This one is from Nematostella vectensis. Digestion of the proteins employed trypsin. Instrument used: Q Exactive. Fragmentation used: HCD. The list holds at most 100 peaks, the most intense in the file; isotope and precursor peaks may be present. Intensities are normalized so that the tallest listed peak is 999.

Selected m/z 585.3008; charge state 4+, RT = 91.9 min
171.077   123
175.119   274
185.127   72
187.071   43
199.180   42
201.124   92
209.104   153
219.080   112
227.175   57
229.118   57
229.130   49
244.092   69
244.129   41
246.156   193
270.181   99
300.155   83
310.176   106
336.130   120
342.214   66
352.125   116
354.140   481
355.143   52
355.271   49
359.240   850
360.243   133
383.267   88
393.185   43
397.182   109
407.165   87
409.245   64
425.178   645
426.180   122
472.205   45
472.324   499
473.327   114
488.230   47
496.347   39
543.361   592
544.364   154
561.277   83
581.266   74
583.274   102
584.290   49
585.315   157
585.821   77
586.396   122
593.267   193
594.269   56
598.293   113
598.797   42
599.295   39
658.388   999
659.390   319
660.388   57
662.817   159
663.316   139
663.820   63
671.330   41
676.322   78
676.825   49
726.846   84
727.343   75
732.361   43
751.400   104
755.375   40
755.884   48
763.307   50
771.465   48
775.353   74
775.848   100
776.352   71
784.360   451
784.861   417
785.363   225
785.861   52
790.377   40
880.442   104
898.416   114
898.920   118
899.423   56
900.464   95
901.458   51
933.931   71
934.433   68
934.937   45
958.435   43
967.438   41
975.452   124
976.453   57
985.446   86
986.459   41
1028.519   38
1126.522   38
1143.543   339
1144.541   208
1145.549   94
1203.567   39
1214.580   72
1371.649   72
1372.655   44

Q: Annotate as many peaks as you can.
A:
175.12	y1
246.16	y2
359.24	y3
472.32	y4
543.36	y5
658.39	y6
771.47	y7
354.14	b3
425.18	b4
593.27	b6
985.45	b10
598.29	b12^2
662.82	b13^2
726.85	b14^2
784.36	b15^2
898.42	b17^2
933.93	b18^2
229.13	y2-NH3
342.21	y3-NH3
900.46	y17-NH3^2
336.13	b3-H2O
407.17	b4-H2O
967.44	b10-H2O
775.35	b15-H2O^2
775.85	b15-NH3^2
397.18	a4
185.13	int(AI)
187.07	int(DA)
199.18	int(IL-CO)
201.12	int(DL-CO)
209.10	int(HA)
227.18	int(IL)
229.12	int(DL)
244.09	int(QD)
300.16	int(LDA)
393.19	int(PGTH)
472.21	int(QDLD)
561.28	int(PAPGTH)
583.27	int(PIEQD)
355.14	b3 M+1
360.24	y3 M+1
426.18	b4 M+1
473.33	y4 M+1
544.36	y5 M+1
594.27	b6 M+1
598.80	b12^2 M+1
599.30	b12^2 M+2
659.39	y6 M+1
660.39	y6 M+2
663.32	b13^2 M+1
663.82	b13^2 M+2
727.34	b14^2 M+1
776.35	b15-NH3^2 M+1
784.86	b15^2 M+1
785.36	b15^2 M+2
785.86	b15^2 M+3
898.92	b17^2 M+1
899.42	b17^2 M+2
934.43	b18^2 M+1
934.94	b18^2 M+2

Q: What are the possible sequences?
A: TDHAPAPGTHPIEQDLDAILAR 0.99

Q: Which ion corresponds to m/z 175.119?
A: The peak at m/z 175.119 comes from y1, that is, the last residue (R), charge 1+.

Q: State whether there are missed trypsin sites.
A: No.

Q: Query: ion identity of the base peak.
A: The annotation at m/z 658.388 is y6, which stands for the last 6 residues (DAILAR), charge 1+.